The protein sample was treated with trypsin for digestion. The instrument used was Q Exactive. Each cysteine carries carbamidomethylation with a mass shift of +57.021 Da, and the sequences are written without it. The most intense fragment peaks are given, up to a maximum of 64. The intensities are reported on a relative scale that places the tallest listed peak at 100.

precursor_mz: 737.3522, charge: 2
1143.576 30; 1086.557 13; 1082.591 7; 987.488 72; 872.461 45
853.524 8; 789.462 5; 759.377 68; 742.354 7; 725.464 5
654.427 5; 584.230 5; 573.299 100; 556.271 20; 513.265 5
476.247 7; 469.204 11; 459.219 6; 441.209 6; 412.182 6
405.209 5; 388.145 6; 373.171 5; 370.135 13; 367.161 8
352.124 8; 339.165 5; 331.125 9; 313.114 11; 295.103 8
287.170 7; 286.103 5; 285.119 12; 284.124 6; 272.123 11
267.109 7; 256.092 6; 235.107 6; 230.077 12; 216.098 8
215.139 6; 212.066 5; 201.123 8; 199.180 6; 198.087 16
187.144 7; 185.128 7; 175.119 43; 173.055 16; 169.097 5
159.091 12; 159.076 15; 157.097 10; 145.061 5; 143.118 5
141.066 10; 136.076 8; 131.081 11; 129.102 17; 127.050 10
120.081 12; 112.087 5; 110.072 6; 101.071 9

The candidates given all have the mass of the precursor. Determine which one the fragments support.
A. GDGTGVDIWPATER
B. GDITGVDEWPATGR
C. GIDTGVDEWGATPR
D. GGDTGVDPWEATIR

Candidate A: GDGTGVDIWPATER.

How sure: 0.99
Identified fragments: immonium R-NH3 = 112.087, internal-GV-CO = 129.102, internal-GT-CO = 131.081, internal-GT-H2O = 141.066, a2 = 145.061, internal-GV = 157.097, internal-GT = 159.076, immonium W = 159.091, internal-PA = 169.097, b2 = 173.055, y1 = 175.119, internal-GTG-H2O = 198.087, b3-H2O = 212.066, internal-GTG = 216.098, b3 = 230.077, internal-GVD = 272.123, b4-H2O = 313.114, b4 = 331.125, b5-H2O = 370.135, internal-TGVD = 373.171, b5 = 388.145, y3 = 405.209, y4-NH3 = 459.219, b6-H2O = 469.204, y4 = 476.247, y5-NH3 = 556.271, y5 = 573.299, b7-H2O = 584.230, y6-NH3 = 742.354, y6 = 759.377, y7 = 872.461, y8 = 987.488, y9 = 1086.557, y10 = 1143.576